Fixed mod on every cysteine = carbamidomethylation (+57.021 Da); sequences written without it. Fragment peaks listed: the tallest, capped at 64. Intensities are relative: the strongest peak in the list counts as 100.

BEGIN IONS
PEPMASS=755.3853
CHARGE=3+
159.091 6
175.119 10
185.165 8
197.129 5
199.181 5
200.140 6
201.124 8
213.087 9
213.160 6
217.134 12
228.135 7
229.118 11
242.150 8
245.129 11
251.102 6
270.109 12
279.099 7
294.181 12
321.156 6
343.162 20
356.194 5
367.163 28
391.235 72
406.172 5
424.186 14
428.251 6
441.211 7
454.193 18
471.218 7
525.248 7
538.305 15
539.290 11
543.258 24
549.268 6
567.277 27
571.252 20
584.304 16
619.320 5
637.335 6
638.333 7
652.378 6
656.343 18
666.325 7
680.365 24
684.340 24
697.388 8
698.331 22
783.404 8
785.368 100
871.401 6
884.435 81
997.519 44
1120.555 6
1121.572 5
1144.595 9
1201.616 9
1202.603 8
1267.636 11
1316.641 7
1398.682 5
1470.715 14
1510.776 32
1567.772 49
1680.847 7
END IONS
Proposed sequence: LDNLGALPGPDGFLVSCFPFK
Assignment confidence: confident
Also possible: -
Formula: C106H158N24O29S | Mass error: -0.3 ppm | Explained intensity: 73% | Bonds covered: 15 of 20 | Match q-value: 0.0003 | Protein match: Kynurenine formamidase (kynB, A0ABY3YT93) | Residues: 220-240 | Protein's organism: Streptomyces rimosus | Measured neutral mass: 2263.134 Da
Peaks accounted for: {"y2": 294.18, "y3": 391.24, "y4": 538.31, "y5": 698.33, "y6": 785.37, "y7": 884.44, "y8": 997.52, "y9": 1144.60, "y10": 1201.62, "y11": 1316.64, "y13": 1470.72, "y14": 1567.77, "y15": 1680.85, "b2": 229.12, "b3": 343.16, "b6": 584.30, "b7": 697.39, "b12": 1120.56, "b13": 1267.64, "b6-17": 567.28, "b7-17": 680.37, "a2": 201.12, "internal LV-28": 185.17, "internal NL-28": 200.14, "internal PD": 213.09, "internal LV": 213.16, "internal FP-28": 217.13, "internal NL": 228.14, "internal LGA": 242.15, "internal FP": 245.13, "internal GPD": 270.11, "internal NLGA": 356.19, "internal PGPD": 367.16, "internal PGPDG": 424.19, "internal PGPDGF": 571.25}

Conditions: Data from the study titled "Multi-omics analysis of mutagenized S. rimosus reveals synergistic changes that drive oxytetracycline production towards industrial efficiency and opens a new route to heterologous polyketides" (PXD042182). Species: Streptomyces rimosus subsp. rimosus. Conditions of this sample: material: cells. Digestion was done with trypsin. The data come from Q Exactive HF. The peak lists were processed by MaxQuant, which moves fragments of known charge to their 1+ m/z.